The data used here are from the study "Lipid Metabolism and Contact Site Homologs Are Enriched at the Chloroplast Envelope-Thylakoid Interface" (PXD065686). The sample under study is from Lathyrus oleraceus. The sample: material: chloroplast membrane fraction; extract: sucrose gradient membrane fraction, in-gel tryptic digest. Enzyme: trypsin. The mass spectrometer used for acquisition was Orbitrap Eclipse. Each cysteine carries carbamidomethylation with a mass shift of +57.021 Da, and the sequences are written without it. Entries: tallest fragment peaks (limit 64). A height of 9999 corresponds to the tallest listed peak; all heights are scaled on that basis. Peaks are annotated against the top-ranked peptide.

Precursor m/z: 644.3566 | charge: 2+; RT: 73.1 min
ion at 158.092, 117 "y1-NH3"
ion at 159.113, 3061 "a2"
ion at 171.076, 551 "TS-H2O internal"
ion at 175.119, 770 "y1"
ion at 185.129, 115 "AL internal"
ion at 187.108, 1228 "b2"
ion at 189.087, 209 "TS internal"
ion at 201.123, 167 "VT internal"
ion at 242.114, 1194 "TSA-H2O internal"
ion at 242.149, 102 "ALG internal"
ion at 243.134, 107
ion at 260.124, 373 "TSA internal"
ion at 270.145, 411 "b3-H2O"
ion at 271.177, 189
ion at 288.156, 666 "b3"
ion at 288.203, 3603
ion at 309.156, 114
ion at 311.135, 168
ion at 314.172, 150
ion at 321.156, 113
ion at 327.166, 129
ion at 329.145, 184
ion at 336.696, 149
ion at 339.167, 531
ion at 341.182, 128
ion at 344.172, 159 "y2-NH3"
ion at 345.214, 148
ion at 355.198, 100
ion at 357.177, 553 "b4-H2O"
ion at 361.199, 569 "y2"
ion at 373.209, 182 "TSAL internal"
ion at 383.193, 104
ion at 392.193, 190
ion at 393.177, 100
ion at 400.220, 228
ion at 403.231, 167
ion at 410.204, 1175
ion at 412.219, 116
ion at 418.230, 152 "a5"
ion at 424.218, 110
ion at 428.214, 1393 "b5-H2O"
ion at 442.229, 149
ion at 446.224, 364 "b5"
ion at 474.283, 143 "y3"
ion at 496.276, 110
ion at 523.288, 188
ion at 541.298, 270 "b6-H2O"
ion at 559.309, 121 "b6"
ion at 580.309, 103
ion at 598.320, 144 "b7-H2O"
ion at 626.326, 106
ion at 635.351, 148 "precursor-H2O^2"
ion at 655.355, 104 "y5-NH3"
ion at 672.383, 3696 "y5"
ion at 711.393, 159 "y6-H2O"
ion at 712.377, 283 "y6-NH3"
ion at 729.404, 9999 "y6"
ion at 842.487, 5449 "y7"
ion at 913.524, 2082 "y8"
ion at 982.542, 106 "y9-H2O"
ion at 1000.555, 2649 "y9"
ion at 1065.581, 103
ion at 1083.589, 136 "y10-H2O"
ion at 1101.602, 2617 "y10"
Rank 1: SVTSALGPTIWR
Certainty: firm
Runners-up: none
Modified residues: none; Molecular formula: C58H94N16O17; Calculated mass: 1286.6983 Da; Mass error: +0.3 ppm; Explained intensity: 82%; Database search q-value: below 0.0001; Observed mass: 1286.699 Da; Stretches of unproven order: S1-V2, P8-T9